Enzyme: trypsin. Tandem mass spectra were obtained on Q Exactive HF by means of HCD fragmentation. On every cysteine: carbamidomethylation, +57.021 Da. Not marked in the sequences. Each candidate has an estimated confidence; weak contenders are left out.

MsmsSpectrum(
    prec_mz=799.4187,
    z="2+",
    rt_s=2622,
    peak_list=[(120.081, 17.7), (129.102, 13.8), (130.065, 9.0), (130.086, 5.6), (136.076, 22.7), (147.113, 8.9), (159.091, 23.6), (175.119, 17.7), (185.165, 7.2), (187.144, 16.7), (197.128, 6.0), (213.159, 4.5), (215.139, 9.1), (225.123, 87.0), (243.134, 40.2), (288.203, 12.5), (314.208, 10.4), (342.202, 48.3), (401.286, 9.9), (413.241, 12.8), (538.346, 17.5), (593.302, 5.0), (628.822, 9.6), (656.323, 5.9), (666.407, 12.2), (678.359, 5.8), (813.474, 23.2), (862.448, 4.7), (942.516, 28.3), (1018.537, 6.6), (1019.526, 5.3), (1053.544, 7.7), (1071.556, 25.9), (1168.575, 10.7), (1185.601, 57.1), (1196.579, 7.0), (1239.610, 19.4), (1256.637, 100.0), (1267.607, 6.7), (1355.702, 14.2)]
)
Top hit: (+42.01)-SLVANEEFQHILR
Certainty: 99%
Runners-up: none found
Modifications: acetylation on the N-terminus
Monoisotopic mass: 1596.8260 Da
Precursor mass error: -2.0 ppm
Share of listed intensity explained: 82%
Bonds covered: 11 of 12
Measured neutral mass: 1596.823 Da
Residues the ladder does not order: S1-L2
Peak assignments: 120.081 = Imm-F | 175.119 = y1 | 185.165 = internal LV-CO | 213.159 = internal LV | 215.139 = a2 | 225.123 = b2-H2O | 243.134 = b2 | 288.203 = y2 | 314.208 = a3 | 342.202 = b3 | 401.286 = y3 | 413.241 = b4 | 538.346 = y4 | 593.302 = y9++ | 628.822 = y10++ | 656.323 = b6 | 666.407 = y5 | 678.359 = y11++ | 813.474 = y6 | 942.516 = y7 | 1053.544 = y8-H2O | 1071.556 = y8 | 1168.575 = y9-NH3 | 1185.601 = y9 | 1239.610 = y10-NH3 | 1256.637 = y10 | 1355.702 = y11